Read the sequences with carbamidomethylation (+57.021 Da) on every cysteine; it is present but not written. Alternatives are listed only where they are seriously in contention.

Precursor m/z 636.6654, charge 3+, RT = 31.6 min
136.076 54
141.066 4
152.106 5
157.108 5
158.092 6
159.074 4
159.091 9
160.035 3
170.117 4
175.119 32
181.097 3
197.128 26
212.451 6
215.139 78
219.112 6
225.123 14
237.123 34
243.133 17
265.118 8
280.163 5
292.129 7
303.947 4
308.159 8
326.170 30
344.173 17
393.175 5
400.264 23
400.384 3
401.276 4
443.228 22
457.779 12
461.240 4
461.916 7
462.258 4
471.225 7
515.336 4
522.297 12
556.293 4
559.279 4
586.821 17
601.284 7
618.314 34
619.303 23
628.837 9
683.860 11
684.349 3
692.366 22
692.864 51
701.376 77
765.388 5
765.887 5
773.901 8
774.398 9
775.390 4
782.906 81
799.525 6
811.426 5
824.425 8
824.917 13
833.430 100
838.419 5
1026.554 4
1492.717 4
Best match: ELTYQTEEDRKNILR
Certainty: low, 50%
Not ruled out: ELTYQTEEDRKNLLR - low, 50%
Fragment matches (top candidate): 136.076: Y immonium, 157.108: y1-H2O, 158.092: y1-NH3, 175.119: y1, 215.139: a2, 225.123: b2-H2O, 237.123: internal-TY-CO, 243.133: b2, 265.118: internal-TY, 292.129: internal-YQ, 326.170: b3-H2O, 393.175: internal-TYQ, 400.264: y6++, 457.779: y7++, 522.297: y8++, 586.821: y9++, 628.837: y10-NH3++, 692.366: y11-H2O++, 692.864: y11-NH3++, 701.376: y11++, 773.901: y12-H2O++, 774.398: y12-NH3++, 782.906: y12++, 799.525: y6, 824.425: y13-H2O++, 824.917: y13-NH3++, 833.430: y13++

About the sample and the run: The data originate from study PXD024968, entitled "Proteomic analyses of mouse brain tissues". Sample organism: Mus musculus. The digestion used trypsin. The instrument was Q Exactive HF, and the fragmentation method was HCD.